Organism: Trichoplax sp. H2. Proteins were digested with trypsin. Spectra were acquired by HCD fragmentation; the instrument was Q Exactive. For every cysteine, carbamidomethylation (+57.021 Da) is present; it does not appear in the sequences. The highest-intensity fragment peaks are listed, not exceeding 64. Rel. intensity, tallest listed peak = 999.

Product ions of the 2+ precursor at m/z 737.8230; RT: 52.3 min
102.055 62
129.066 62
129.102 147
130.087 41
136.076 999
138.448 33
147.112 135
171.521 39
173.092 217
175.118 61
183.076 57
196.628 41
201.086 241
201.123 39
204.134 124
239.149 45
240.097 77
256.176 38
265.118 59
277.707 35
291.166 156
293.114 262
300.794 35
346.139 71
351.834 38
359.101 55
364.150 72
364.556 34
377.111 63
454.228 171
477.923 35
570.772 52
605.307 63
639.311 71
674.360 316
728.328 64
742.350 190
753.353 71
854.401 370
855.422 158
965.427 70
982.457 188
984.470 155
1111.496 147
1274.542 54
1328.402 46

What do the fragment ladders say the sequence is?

The uncharged mass of the precursor at m/z 737.8230 (2+) is 1473.631 Da.

Stepping through the y ions from the C-terminus, beginning from water plus a proton (19.018):
y1 147.112: +128.094 = K
y2 204.134: +57.022 = G
y3 291.166: +87.032 = S
y4 454.228: +163.062 = Y
y6 639.311: +185.083 = possibly A + N, or G + Q (order not shown)
y7 753.353: +114.042 = N
y8 854.401: +101.048 = T
y9 982.457: +128.056 = Q
y10 1111.496: +129.039 = E
y11 1274.542: +163.046 = Y
MH+ exceeds the last y ion by 200.10, corresponding to possibly A + E, or L/I + S, or T + V (order not shown)

b fragments, read from the N-terminus, starting with one proton (1.007):
b2 201.086: +200.079 = possibly A + E (order not shown)
b3 364.150: +163.064 = Y

Result: <200.079>YEQTN<185.083>YSGK, incomplete where a mass is shown.

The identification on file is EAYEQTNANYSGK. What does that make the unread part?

- EA: calculated 200.080, observed 200.079
- AN: calculated 185.080, observed 185.083
Whole peptide: calculated 1473.637 Da, measured 1473.631.

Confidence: near certain
Assigned peaks: [(147.11, "y1"), (204.13, "y2"), (291.17, "y3"), (454.23, "y4"), (639.31, "y6"), (753.35, "y7"), (854.40, "y8"), (982.46, "y9"), (1111.50, "y10"), (1274.54, "y11"), (201.09, "b2"), (364.15, "b3"), (129.10, "y1-H2O"), (130.09, "y1-NH3"), (965.43, "y9-NH3"), (183.08, "b2-H2O"), (346.14, "b3-H2O"), (102.06, "a1"), (173.09, "a2"), (265.12, "int(YE-CO)"), (293.11, "int(YE)"), (136.08, "immonium Y")]